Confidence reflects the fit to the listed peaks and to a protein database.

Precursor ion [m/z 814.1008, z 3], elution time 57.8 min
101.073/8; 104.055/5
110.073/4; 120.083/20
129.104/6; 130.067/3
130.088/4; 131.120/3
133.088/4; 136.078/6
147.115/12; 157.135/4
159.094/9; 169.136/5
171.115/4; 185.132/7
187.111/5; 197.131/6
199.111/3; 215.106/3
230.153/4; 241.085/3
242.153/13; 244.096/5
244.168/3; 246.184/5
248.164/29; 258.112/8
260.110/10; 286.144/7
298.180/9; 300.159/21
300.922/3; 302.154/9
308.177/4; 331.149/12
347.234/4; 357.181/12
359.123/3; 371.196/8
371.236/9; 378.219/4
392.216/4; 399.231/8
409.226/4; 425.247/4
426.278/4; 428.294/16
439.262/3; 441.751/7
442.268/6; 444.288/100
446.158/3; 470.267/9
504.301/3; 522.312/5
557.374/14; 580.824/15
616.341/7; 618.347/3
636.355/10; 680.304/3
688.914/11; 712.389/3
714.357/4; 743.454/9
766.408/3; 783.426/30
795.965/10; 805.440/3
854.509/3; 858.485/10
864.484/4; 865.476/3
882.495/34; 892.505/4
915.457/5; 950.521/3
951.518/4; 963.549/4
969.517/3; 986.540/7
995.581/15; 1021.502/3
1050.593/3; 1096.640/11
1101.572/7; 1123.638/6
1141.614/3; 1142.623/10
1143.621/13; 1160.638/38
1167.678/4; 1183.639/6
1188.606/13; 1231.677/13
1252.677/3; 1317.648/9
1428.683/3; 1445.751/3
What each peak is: y1+ at 147.115 | y2+ at 248.164 | y3+ at 347.234 | y4+ at 444.288 | y5+ at 557.374 | y6+ at 743.454 | y7+ at 858.485 | y8+ at 986.540 | y9+ at 1101.572 | y10+ at 1188.606 | y11+ at 1317.648 | b2+ at 171.115 | b3+ at 308.177 | b4+ at 409.226 | b5+ at 522.312 | b6+ at 636.355 | b7+ at 783.426 | b7++ at 392.216 | b8+ at 882.495 | b8++ at 441.751 | b9+ at 995.581 | b10+ at 1123.638 | b11+ at 1252.677 | y1-H2O+ at 129.104 | y1-NH3+ at 130.088 | y2-H2O+ at 230.153 | y4-H2O+ at 426.278 | y8-NH3+ at 969.517 | y12-NH3+ at 1428.683 | y12-H2O++ at 714.357 | b5-H2O+ at 504.301 | b6-H2O+ at 618.347 | b8-H2O+ at 864.484 | b8-NH3+ at 865.476 | PV-CO internal at 169.136 | PV internal at 197.131 | LQ internal at 242.153 | DQ internal at 244.096 | QE internal at 258.112 | PVT internal at 298.180 | DQD internal at 359.123 | LQE internal at 371.196 | SDQD internal at 446.158 | VLQE internal at 470.267 | Q immonium at 101.073 | H immonium at 110.073 | F immonium at 120.083 | W immonium at 159.094
Match: AVHTLNFVLQESDQDWLPVTK 0.99
PTMs: none; Elemental formula: C111H170N28O34; Precursor mass error: +15.2 ppm; Bonds covered: 19 of 20; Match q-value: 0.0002; Species: Brochothrix thermosphacta; Precursor neutral mass: 2439.281 Da; Residues the ladder does not order: A1-V2
Likely interfering peptide: MQALGYAYAMVPAIK, 2+, precursor 813.93. Ions: b2+ at 260.110 | b3+ at 331.149 | y4+ at 428.294 | y8+ at 892.505 | y9+ at 963.549 | y11+ at 1183.639

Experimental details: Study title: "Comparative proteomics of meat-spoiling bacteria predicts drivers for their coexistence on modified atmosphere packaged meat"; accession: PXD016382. The sample: material: bacterial cells; medium: meat simulation medium; time: exponential growth phase. Digestion of the proteins employed trypsin. Fragmentation: HCD; instrument: Q Exactive HF-X.